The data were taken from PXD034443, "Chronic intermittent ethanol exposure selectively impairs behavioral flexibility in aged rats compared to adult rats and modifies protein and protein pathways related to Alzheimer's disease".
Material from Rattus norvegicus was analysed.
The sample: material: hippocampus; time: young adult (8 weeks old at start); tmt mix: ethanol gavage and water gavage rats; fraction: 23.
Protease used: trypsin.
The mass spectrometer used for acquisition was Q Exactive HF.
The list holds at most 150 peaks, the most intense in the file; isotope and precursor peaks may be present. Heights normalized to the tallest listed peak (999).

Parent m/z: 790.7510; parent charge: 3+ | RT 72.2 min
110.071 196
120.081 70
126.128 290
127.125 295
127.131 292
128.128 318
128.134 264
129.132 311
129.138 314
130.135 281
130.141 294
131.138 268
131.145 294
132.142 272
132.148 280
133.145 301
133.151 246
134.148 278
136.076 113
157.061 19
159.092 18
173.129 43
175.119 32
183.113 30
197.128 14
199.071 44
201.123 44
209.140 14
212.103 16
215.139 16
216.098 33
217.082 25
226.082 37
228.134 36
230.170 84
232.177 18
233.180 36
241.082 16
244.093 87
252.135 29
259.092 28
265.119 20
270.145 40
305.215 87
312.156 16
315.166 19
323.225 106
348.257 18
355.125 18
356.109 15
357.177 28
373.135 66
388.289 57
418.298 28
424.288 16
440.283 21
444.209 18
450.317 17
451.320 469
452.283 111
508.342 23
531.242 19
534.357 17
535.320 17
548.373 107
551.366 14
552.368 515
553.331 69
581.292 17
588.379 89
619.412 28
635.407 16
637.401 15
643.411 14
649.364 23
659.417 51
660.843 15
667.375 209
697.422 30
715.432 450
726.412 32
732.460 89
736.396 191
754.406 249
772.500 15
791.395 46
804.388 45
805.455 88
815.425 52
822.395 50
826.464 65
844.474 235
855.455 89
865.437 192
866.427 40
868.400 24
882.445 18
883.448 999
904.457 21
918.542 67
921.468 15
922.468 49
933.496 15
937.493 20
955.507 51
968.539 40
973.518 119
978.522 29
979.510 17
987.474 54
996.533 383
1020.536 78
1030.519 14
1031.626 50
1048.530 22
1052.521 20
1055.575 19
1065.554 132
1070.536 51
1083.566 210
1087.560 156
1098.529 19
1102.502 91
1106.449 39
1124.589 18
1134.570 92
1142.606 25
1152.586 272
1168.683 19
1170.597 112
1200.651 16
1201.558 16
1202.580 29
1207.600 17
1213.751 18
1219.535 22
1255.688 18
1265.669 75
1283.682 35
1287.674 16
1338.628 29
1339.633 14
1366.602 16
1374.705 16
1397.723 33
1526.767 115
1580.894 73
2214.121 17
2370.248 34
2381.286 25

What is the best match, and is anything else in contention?
(tmtpro)-FTNSELSSLNEEYTK(tmtpro)
Estimated confidence: 99%

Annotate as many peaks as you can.
b5 (883.448), y2 (552.368), y1 (451.320), y3 (715.432), b6 (996.533), reporter (128.128), reporter (129.138), reporter (129.132), reporter (133.145), reporter (127.125), reporter (130.141), reporter (131.145), reporter (127.131), reporter (126.128), reporter (130.135), reporter (132.148), reporter (134.148), b8-H2O (1152.586), reporter (132.142), reporter (131.138), reporter (128.134), b4 (754.406), reporter (133.151), y4 (844.474), b7 (1083.566), b3 (667.375), b5-H2O (865.437), b4-H2O (736.396), y6 (1087.560), b7-H2O (1065.554), y5 (973.518), b11 (1526.767), imm. Y (136.076), b8 (1170.597), b1 (452.283), a5 (855.455), whole tag (305.215), NE internal (244.093), b9-H2O (1265.669), imm. F (120.081), b2 (553.331), NEE internal (373.135), y4-H2O (826.464), y6-NH3 (1070.536), y5-H2O (955.507), SE-H2O internal (199.071), LS internal (201.123), LS-CO internal (173.129), a6 (968.539), b5-NH3 (866.427), NE-H2O internal (226.082), LN internal (228.134), b9 (1283.682), precursor (2370.248), TN internal (216.098), b10 (1397.723), a4 (726.412), LS-H2O internal (183.113), y3-H2O (697.422), b6-H2O (978.522), EE internal (259.092), LNE internal (357.177), a8 (1142.606), SE internal (217.082), b3-H2O (649.364), YT internal (265.119), SLN internal (315.166), a7 (1055.575), a9 (1255.688), NSEL internal (444.209), NEE-H2O internal (355.125), b6-NH3 (979.510), b2-H2O (535.320), y2-H2O (534.357), EE-H2O internal (241.082), y7 (1200.651), y9 (1374.705), y8 (1287.674), a1 (424.288)
Apparently also in the isolation window: (tmtpro)-M(ox)GPDTVVITSSDLPSPK(tmtpro) [z=3] - y2 (548.373), y3 (635.407), y4 (732.460), b5 (822.395), b6 (921.468), b7 (1020.536)